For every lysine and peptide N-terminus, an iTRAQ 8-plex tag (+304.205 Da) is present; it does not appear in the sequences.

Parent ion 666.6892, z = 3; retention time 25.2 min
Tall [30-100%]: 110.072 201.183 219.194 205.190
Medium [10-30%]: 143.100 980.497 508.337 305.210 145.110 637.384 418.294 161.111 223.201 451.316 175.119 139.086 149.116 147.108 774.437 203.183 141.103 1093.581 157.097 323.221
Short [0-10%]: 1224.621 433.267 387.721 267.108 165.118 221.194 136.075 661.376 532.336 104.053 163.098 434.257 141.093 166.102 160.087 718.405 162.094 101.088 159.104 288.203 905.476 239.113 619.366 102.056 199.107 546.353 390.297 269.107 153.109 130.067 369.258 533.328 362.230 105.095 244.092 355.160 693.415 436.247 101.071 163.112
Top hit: INEGFDLMHEGK (prob. 99%)
Theoretical neutral mass: 1997.0502 Da
Explained intensity: 39%
Backbone bonds with an ion: 10 of 11
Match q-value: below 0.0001
Protein's organism: Acanthochromis polyacanthus
Observed mass: 1997.046 Da
Stretches of unproven order: F5-D6
What each peak is: {"102.056": "imm(E)", "104.053": "imm(M)", "110.072": "imm(H)", "305.210": "cleaved tag", "387.721": "y(4)++", "390.297": "a(1)", "418.294": "b(1)", "451.316": "y(1)", "508.337": "y(2)", "532.336": "b(2)", "619.366": "y(3)-H2O", "637.384": "y(3)", "661.376": "b(3)", "718.405": "b(4)", "774.437": "y(4)", "905.476": "y(5)", "980.497": "b(6)", "1093.581": "b(7)", "1224.621": "b(8)"}

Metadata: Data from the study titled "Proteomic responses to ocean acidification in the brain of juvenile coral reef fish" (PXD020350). The sample was prepared from Acanthochromis polyacanthus. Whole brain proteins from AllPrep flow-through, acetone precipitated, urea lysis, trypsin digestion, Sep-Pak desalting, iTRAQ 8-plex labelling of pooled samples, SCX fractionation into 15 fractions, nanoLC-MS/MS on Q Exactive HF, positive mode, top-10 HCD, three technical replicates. Experimental condition: material: whole brain; time: juvenile, 5 weeks old; extract: protein, tryptic peptides, SCX fractionated; mixed channels: control and elevated CO2 (short-term, long-term, inter-generational) for sensitive and tolerant parental phenotypes. The digesting enzyme was trypsin. Data acquired on Q Exactive HF.